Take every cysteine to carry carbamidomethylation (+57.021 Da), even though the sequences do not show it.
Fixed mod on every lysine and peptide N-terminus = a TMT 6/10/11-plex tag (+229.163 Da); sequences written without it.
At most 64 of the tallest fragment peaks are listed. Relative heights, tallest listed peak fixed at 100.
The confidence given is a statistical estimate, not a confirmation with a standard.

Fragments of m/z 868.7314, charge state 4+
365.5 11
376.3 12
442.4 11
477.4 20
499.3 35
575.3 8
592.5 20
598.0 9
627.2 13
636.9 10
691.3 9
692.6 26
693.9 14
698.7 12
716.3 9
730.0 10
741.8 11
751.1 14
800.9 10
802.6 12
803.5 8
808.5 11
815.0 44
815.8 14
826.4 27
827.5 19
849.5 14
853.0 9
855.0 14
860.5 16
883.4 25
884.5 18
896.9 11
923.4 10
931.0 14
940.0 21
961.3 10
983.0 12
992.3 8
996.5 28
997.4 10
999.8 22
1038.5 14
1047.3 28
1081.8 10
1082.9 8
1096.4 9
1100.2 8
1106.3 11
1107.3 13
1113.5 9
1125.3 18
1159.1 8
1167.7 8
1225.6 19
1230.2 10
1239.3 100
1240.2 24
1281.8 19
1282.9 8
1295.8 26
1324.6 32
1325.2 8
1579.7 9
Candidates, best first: {"PGPSRPGPSPLINQYSLTVGLDLGPHDTK": 0.99}
Chemical formula: C150[13C]8H253N39[15N]2O46
Monoisotopic mass: 3470.8927 Da
Mass error: +1.1 ppm
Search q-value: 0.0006
From protein: Golgi-specific brefeldin A-resistance guanine nucleotide exchange factor 1 (GBF1, Q92538)
Residues: 1360-1388
Species: Homo sapiens
Marked peaks:
| m/z | ion |
|---|---|
| 376.3 | y1 |
| 477.4 | y2 |
| 592.5 | y3 |
| 365.5 | y4++ |
| 826.4 | y5 |
| 883.4 | y6 |
| 442.4 | y6++ |
| 996.5 | y7 |
| 499.3 | y7++ |
| 1281.8 | y10 |
| 636.9 | b11++ |
| 815.0 | b14++ |
| 1096.4 | b19++ |
| 575.3 | y3-NH3 |
| 860.5 | b7-H2O |
| 884.5 | y6 isotope |
| 997.4 | y7 isotope |
| 1282.9 | y10 isotope |

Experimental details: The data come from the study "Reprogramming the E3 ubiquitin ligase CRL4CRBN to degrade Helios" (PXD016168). The sample derives from Homo sapiens. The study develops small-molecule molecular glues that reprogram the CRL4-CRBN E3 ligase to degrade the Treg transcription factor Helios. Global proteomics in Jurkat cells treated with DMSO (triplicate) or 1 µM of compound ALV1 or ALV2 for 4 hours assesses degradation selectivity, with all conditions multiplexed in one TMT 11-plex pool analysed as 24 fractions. Experimental condition: run type: fraction series; strain: Jurkat; material: cells; health: T-cell acute lymphoblastic leukemia cell line; time: 4 hours; tmt channels: vehicle (DMSO) x3, ALV1 1 µM, ALV2 1 µM; fraction: 20. Digested with trypsin. Instrument = Orbitrap Fusion Lumos; fragmentation = CID. MS2 resolution: low (0.5 m/z tolerance).